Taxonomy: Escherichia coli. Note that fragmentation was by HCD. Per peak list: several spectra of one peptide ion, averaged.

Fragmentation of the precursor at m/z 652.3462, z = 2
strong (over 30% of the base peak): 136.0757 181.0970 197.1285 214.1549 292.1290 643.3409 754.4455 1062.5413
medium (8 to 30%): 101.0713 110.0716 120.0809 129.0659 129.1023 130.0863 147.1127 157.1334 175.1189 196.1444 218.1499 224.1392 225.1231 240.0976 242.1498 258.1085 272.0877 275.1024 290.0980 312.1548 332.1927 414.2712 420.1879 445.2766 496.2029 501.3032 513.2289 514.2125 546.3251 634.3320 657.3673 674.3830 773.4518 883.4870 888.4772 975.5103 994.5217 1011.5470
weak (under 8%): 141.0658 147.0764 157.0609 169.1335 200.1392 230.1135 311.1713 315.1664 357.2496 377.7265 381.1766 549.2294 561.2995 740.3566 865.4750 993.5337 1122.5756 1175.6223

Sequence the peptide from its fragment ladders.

A precursor at m/z 652.3462 with charge 2+ means a neutral mass of 1302.678 Da.

y series, read from the C-terminus, starting from water plus a proton (19.018):
y1 147.1127: +128.0949 = K
y2 218.1499: +71.0372 = A
y3 332.1927: +114.0428 = N
y4 445.2766: +113.0839 = L/I
y5 546.3251: +101.0485 = T
y6 674.3830: +128.0579 = Q
y7 773.4518: +99.0688 = V
y8 888.4772: +115.0254 = D
y9 975.5103: +87.0331 = S
y10 1062.5413: +87.0310 = S
y11 1175.6223: +113.0810 = L/I
Interval from the last y ion to the full peptide (MH+): 128.06 = Q

Assigned peptide QLSSDVQTLNAK, theoretical mass 1302.678 Da. These steps cannot tell L from I.

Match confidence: confident, 99%
Peak identities: 101.0713 [a(1)] | 129.1023 [y(1)-18] | 130.0863 [y(1)-17] | 147.1127 [y(1)] | 200.1392 [y(2)-18] | 214.1549 [a(2)] | 218.1499 [y(2)] | 224.1392 [b(2)-18] | 225.1231 [b(2)-17] | 230.1135 [int(QT)] | 242.1498 [b(2)] | 272.0877 [int(SSD-18)] | 290.0980 [int(SSD)] | 311.1713 [b(3)-18] | 312.1548 [b(3)-17] | 315.1664 [y(3)-17] | 332.1927 [y(3)] | 445.2766 [y(4)] | 513.2289 [b(5)-18] | 514.2125 [b(5)-17] | 546.3251 [y(5)] | 643.3409 [p-18^2+] | 674.3830 [y(6)] | 740.3566 [b(7)-18] | 773.4518 [y(7)] | 888.4772 [y(8)] | 975.5103 [y(9)] | 1062.5413 [y(10)] | 1175.6223 [y(11)]